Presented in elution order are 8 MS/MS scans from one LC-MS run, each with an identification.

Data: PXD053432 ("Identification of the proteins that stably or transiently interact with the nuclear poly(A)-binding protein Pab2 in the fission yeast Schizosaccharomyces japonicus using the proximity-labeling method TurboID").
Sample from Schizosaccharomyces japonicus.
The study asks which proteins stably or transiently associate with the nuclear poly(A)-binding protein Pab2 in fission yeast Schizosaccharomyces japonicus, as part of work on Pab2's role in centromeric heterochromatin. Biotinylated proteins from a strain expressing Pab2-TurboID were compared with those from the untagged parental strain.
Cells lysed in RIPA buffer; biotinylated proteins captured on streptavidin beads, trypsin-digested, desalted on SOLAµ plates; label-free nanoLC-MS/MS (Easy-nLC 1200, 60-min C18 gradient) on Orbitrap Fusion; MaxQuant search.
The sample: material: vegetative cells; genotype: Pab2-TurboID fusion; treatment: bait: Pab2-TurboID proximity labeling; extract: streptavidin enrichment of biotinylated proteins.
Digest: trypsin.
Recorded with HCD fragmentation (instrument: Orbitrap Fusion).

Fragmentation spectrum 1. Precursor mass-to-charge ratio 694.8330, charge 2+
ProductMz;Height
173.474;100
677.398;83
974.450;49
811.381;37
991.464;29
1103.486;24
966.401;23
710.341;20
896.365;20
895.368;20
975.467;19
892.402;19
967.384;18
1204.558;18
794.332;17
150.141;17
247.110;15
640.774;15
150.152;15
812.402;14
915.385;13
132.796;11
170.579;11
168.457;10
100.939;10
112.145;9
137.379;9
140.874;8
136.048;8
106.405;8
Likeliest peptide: LATEYTFEGTEK
Estimated confidence: 0.90
Not ruled out: none found
Fragment matches: y6 at 710.341; y7 at 811.381; y8 at 974.450; y9 at 1103.486; y10 at 1204.558

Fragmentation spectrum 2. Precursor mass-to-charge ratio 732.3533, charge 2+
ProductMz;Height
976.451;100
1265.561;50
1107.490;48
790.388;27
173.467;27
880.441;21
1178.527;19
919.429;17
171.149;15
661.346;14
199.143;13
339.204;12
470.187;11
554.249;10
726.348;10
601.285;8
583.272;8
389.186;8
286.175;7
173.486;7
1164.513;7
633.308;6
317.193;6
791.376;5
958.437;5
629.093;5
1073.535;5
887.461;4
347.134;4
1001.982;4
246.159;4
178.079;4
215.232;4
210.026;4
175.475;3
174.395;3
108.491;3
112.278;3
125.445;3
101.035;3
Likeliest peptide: VVSAMGEEC(cam)ALAAR
Estimated confidence: 0.99
Not ruled out: none found
Fragment matches: y2 at 246.159; y3 at 317.193; y6 at 661.346; y7 at 790.388; y8 at 919.429; y9 at 976.451; y10 at 1107.490; y10²⁺ at 554.249; y11 at 1178.527; y12 at 1265.561; b2 at 199.143; b3 at 286.175; y9-H2O at 958.437; b4-H2O at 339.204; a2 at 171.149; int(VSAM) at 389.186

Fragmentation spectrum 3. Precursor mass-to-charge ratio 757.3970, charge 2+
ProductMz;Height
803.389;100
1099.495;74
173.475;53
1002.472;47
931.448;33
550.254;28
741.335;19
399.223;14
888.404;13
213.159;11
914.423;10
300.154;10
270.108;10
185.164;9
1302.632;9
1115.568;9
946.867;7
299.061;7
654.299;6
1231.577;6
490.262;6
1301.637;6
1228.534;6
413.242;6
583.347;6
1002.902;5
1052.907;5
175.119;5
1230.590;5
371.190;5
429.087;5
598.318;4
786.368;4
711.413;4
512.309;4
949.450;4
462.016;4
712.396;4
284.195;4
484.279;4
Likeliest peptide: VLADLAQPSESIDR
Estimated confidence: 0.99
Not ruled out: none found
Fragment matches: y1 at 175.119; y4 at 490.262; y7 at 803.389; y8 at 931.448; y9 at 1002.472; y10 at 1115.568; y11 at 1230.590; y12 at 1301.637; b2 at 213.159; b3 at 284.195; b4 at 399.223; b5 at 512.309; b6 at 583.347; b7 at 711.413; y7-NH3 at 786.368; y8-NH3 at 914.423; a2 at 185.164; int(LAD) at 300.154; int(ADLA) at 371.190; int(LADL) at 413.242; y12 isotope at 1302.632

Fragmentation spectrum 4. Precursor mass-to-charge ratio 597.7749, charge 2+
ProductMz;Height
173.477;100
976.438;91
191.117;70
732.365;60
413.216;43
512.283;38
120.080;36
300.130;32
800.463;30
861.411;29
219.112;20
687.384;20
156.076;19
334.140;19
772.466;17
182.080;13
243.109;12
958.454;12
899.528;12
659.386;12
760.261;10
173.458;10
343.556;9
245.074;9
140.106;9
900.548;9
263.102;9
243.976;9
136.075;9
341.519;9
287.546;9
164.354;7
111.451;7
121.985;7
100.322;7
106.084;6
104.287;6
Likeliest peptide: AFDEGYVLGSH
Estimated confidence: 0.99
Not ruled out: none found
Fragment matches: y1 at 156.076; y2 at 243.109; y3 at 300.130; y4 at 413.216; y5 at 512.283; y7 at 732.365; y8 at 861.411; y9 at 976.438; b2 at 219.112; b3 at 334.140; a2 at 191.117; int(FD) at 263.102; F immonium at 120.080; Y immonium at 136.075

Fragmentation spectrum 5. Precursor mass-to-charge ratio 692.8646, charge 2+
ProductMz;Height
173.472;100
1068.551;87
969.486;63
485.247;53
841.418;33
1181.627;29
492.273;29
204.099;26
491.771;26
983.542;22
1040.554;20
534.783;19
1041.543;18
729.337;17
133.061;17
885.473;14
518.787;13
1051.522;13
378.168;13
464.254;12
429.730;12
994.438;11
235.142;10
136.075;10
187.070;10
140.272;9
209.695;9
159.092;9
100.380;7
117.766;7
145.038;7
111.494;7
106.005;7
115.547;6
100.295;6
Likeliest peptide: YLNEHAIQVIAN
Estimated confidence: 0.85
Not ruled out: none found
Fragment matches: y1 at 133.061; y2 at 204.099; b7 at 841.418; b8 at 969.486; b8²⁺ at 485.247; b9 at 1068.551; b9²⁺ at 534.783; b10 at 1181.627; y2-NH3 at 187.070; b9-NH3 at 1051.522; a9 at 1040.554; Y immonium at 136.075

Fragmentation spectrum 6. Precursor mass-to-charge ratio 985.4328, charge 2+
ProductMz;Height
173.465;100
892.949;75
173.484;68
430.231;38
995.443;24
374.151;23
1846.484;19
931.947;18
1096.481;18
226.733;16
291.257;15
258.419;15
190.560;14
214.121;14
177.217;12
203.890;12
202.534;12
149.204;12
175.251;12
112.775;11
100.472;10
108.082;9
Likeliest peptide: NVC(cam)GIEEATSSEFDPDAK as its M+1 isotope
Estimated confidence: 0.90
Not ruled out: none found
Fragment matches: y4 at 430.231; y9 at 995.443; y10 at 1096.481; b2 at 214.121; b3 at 374.151

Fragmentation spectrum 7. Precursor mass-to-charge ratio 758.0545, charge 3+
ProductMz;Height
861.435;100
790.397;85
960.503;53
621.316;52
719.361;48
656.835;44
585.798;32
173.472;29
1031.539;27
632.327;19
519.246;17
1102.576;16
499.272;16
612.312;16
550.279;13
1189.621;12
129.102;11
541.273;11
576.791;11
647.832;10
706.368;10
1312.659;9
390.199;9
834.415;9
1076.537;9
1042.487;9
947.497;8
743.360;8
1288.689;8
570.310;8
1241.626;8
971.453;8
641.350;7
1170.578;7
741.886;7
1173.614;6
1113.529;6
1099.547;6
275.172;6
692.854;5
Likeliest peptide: KPLC(cam)PTETTAAAAVAASLEN(deam)GAK
Estimated confidence: 0.98
Not ruled out: none found
Fragment matches: y3 at 275.172; y4 at 390.199; y5 at 519.246; y6 at 632.327; y7 at 719.361; y8 at 790.397; y9 at 861.435; y10 at 960.503; y11 at 1031.539; y12 at 1102.576; y13 at 1173.614; b4 at 499.272; b10 at 1099.547; b10²⁺ at 550.279; b11 at 1170.578; b11²⁺ at 585.798; b12 at 1241.626; b12²⁺ at 621.316; b13 at 1312.659; b13²⁺ at 656.835; b14²⁺ at 706.368; b15²⁺ at 741.886; y1-H2O at 129.102; b10-H2O²⁺ at 541.273; b11-H2O²⁺ at 576.791; b12-H2O²⁺ at 612.312; b13-H2O²⁺ at 647.832

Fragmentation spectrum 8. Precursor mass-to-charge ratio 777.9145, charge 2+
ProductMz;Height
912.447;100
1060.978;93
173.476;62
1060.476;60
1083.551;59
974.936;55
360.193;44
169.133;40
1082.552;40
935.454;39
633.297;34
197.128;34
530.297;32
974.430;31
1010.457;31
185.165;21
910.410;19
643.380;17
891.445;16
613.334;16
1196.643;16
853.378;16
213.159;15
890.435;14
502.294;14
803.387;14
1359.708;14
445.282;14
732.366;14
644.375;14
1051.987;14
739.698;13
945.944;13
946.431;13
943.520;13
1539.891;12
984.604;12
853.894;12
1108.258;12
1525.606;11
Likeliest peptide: PVYIGIPSDVGYFK
Estimated confidence: 0.90
Not ruled out: none found
Fragment matches: y5 at 613.334; y8 at 912.447; y10 at 1082.552; b2 at 197.128; b3 at 360.193; b5 at 530.297; b6 at 643.380; a2 at 169.133